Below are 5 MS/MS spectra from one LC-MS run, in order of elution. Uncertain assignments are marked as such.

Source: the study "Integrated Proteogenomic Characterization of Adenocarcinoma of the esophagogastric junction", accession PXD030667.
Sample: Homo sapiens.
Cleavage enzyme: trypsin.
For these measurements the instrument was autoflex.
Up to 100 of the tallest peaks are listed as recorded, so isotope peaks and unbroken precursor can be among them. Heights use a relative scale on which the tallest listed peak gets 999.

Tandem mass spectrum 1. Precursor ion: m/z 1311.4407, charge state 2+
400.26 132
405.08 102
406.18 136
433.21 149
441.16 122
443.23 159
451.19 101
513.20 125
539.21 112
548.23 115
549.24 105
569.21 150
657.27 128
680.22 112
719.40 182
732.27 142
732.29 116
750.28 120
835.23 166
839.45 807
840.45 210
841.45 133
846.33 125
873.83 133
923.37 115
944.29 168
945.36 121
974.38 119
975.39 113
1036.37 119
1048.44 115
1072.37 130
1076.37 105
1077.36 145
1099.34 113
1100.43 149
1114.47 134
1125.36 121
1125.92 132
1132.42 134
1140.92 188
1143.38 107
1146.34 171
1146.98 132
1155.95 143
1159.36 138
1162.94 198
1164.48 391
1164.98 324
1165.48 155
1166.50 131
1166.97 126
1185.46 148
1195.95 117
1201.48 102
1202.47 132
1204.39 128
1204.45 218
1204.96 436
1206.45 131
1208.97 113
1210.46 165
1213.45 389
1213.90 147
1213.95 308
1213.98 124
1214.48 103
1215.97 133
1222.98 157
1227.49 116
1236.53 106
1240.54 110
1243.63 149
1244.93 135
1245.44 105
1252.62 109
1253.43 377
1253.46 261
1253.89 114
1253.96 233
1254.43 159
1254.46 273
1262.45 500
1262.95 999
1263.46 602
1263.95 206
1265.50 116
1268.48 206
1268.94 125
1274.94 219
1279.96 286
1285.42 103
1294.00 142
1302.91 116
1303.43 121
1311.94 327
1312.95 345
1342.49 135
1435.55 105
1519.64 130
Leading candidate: EDKS[Phospho]DQS[Phospho]DDEKIQNS[Phospho]DDEER
Reliability: 75%
Precursor neutral mass: 2620.867 Da
Assignments:
y3: 433.21
y4: 548.23
y7: 944.29
y8: 1072.37
y9: 1185.46
y10^2: 657.27
y17^2: 1125.36
y6-H3PO4: 732.29
y7-H3PO4: 846.33
y8-H3PO4: 974.38
y17-H3PO4^2: 1076.37
precursor-H3PO4^2: 1262.45
precursor-NH3^2: 1302.91
precursor-H3PO4^2 isotope: 1262.95
precursor-H3PO4^2 2nd isotope: 1263.46
precursor-H3PO4^2 3rd isotope: 1263.95

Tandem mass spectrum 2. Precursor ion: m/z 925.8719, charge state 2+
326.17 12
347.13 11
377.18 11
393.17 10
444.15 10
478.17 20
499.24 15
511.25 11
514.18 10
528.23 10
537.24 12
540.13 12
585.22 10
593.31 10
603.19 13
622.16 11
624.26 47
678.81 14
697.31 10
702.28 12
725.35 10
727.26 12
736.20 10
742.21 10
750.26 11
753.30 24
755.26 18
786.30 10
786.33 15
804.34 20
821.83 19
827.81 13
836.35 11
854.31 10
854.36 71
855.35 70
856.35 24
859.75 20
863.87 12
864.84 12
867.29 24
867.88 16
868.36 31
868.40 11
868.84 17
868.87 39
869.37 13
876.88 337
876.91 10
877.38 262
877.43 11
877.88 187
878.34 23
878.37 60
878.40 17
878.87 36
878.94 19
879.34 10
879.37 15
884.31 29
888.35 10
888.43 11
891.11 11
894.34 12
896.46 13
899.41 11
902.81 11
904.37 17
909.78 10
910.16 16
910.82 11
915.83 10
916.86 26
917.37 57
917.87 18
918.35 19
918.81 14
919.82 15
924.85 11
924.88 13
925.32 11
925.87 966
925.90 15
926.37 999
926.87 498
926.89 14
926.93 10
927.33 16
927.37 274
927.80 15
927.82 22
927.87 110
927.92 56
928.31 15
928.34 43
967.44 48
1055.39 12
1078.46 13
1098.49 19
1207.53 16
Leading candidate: SKES[Phospho]NEELTESC[Carbamidomethyl]ETK
Reliability: 65%
Could also be: S[Phospho]KESNEELTESC[Carbamidomethyl]ETK (prob. 30%)
The doubt is over which residue is modified.
From protein: Kininogen-1 (KNG1, P01042)
Precursor neutral mass: 1849.729 Da
Assignments for the first candidate:
y4: 537.24
y5: 624.26
y6: 753.30
y7: 854.36
y8: 967.44
b6: 755.26
b7: 884.31
y7-H2O: 836.35
y9-H2O: 1078.46
y10-H2O: 1207.53
b5-H3PO4: 528.23
b7-H3PO4: 786.33
b7-NH3: 867.29
b8-H3PO4: 899.41
precursor-H3PO4^2: 876.88
precursor-H2O^2: 916.86
precursor-NH3^2: 917.37
precursor^2: 925.87
internal ES[Phospho]NE: 540.13
precursor-H3PO4^2 isotope: 877.38
precursor-H3PO4^2 2nd isotope: 877.88
precursor-NH3^2 isotope: 917.87
precursor^2 isotope: 926.37
precursor^2 2nd isotope: 926.87

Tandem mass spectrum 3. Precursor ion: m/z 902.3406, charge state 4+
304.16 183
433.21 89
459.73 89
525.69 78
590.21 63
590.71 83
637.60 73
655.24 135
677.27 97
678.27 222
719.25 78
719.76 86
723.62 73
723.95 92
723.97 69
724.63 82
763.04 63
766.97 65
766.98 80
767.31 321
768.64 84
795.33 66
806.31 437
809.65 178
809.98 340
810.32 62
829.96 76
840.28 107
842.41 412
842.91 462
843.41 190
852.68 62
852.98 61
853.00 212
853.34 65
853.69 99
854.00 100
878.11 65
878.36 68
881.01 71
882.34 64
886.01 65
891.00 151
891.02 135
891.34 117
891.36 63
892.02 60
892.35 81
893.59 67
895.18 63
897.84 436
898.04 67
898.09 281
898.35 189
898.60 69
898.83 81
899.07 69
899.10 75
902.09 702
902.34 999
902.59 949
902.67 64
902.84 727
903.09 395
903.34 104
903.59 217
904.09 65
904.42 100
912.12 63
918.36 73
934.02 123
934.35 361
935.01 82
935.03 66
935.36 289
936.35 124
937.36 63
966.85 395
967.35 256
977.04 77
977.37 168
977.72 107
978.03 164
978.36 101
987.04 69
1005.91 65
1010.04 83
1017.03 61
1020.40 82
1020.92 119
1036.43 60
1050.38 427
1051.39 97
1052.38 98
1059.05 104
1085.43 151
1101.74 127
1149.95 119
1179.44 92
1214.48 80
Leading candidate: M[Oxidation]HNLHGT[Phospho]KPPPSEGSDEEEEEEDEEDEEER via the M+1 peak
Reliability: 30%
Could also be: M[Oxidation]HNLHGTKPPPS[Phospho]EGSDEEEEEEDEEDEEER via the M+1 peak (prob. 20%); M[Oxidation]HNLHGTKPPPSEGS[Phospho]DEEEEEEDEEDEEER via the M+1 peak (prob. 20%); M[Oxidation]HN[Deamidated]LHGT[Phospho]KPPPSEGSDEEEEEEDEEDEEER (prob. 15%)
From protein: Glutamate-rich WD repeat-containing protein 1 (GRWD1, Q9BQ67)
Precursor neutral mass: 3605.333 Da (M+1 peak)
Assignments for the first candidate:
y2: 304.16
y3: 433.21
y5: 677.27
y6: 806.31
y8: 1050.38
y8^2: 525.69
y9: 1179.44
y9^2: 590.21
y11^2: 719.25
b17^3: 637.60
b18^2: 1020.40
b19^3: 723.62
b21^3: 809.65
b22^3: 852.68
b23^3: 891.00
b24^3: 934.02
b25^3: 977.04
precursor-NH3^4: 897.84
precursor^4: 902.09
y5 isotope: 678.27
b19^3 isotope: 723.95
precursor-NH3^4 isotope: 898.09
precursor^4 isotope: 902.34
precursor^4 2nd isotope: 902.59
precursor^4 3rd isotope: 902.84
b24^3 isotope: 934.35

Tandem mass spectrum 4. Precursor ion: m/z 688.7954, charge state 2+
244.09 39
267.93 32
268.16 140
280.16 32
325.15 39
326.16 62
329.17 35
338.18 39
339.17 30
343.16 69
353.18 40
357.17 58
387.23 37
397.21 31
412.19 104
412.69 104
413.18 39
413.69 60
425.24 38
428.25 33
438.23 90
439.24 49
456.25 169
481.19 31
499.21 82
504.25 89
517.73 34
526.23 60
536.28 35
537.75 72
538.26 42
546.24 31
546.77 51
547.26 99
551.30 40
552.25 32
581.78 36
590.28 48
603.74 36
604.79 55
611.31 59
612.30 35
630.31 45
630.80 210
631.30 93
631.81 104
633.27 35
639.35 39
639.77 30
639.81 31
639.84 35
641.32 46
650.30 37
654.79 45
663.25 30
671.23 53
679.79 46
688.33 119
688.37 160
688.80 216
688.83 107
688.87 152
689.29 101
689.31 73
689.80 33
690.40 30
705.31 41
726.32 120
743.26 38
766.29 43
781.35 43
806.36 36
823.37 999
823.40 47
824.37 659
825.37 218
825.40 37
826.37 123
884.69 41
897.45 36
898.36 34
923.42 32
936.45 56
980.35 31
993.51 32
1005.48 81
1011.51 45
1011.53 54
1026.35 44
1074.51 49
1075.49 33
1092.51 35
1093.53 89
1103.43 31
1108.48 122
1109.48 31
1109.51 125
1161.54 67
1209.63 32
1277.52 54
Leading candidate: VSSS[Phospho]LPDIC[Carbamidomethyl]YR
Reliability: 70%
Could also be: VSS[Phospho]SLPDIC[Carbamidomethyl]YR (prob. 20%); VS[Phospho]SSLPDIC[Carbamidomethyl]YR (prob. 10%)
The doubt is over which residue is modified.
From protein: CCHC-type zinc finger nucleic acid binding protein (CNBP, P62633)
Precursor neutral mass: 1375.576 Da
Assignments for the first candidate:
y2: 338.18
y4: 611.31
y5: 726.32
y6: 823.37
y6^2: 412.19
y7: 936.45
y8: 1103.43
y10: 1277.52
b7: 766.29
y3-NH3: 481.19
y6-NH3: 806.36
y8-H3PO4: 1005.48
y9-H3PO4: 1092.51
y9-H3PO4^2: 546.77
y10-H3PO4^2: 590.28
b4-H3PO4: 343.16
b5-H3PO4: 456.25
b6-H2O: 633.27
precursor-H3PO4^2: 639.81
precursor-H2O^2: 679.79
precursor^2: 688.80
y6^2 isotope: 412.69
y6 isotope: 824.37
y6 2nd isotope: 825.37
y6 3rd isotope: 826.37

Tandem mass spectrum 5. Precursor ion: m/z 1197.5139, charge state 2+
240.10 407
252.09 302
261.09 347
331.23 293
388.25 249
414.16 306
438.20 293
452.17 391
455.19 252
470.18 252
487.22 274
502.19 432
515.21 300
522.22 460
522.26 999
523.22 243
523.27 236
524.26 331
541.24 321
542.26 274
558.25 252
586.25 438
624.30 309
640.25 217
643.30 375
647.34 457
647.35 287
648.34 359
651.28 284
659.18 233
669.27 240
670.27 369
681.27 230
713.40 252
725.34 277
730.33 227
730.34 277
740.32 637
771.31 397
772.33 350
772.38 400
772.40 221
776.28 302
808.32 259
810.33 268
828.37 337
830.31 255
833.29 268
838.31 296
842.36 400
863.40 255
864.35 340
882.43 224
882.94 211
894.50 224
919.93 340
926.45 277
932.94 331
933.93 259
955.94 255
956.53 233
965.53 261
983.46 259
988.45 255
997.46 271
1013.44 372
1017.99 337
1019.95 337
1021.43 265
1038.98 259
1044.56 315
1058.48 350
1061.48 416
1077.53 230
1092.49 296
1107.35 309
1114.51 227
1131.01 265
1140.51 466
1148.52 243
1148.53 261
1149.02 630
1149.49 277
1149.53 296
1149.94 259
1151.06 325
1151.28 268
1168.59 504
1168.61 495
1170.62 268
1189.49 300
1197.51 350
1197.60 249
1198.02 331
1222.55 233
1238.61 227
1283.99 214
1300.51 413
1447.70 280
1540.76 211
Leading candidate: SNTPSAEADWS[Phospho]PGLELHPDYK
Reliability: 45%
Precursor neutral mass: 2393.013 Da
Assignments:
y4: 522.26
y6: 772.40
y10: 1168.59
b5: 487.22
b6: 558.25
y13-NH3^2: 810.33
y18-H3PO4^2: 997.46
b7-H2O: 669.27
b7-NH3: 670.27
b8-H2O: 740.32
precursor-H3PO4^2: 1148.53
precursor^2: 1197.51
precursor^2 isotope: 1198.02